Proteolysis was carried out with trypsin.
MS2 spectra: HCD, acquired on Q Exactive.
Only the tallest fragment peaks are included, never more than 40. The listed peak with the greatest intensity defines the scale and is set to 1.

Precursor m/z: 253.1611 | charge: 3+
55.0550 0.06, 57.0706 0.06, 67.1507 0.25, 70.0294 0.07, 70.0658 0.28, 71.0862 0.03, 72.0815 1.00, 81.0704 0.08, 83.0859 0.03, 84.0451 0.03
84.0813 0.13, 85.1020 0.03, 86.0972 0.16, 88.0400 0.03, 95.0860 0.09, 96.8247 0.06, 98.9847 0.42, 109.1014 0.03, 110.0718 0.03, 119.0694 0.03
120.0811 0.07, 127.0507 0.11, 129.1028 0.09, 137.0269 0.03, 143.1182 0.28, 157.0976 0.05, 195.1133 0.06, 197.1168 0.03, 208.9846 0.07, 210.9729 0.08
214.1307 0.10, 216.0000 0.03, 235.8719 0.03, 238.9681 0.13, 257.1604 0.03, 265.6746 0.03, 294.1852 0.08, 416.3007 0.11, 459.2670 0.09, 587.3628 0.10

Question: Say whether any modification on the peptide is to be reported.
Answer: No modification to report.

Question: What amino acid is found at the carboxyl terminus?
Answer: Lysine (K).

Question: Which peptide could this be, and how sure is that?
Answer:
#1 AVGNLRK (strong)

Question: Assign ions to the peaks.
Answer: 416.3007 y_3+, 265.6746 y_4++, 587.3628 y_5+, 294.1852 y_5++, 129.1028 y_1-H2O+, 257.1604 y_4-NH3++, 143.1182 a_2+, 72.0815 imm(V), 84.0813 imm(K-NH3), 86.0972 imm(L/I)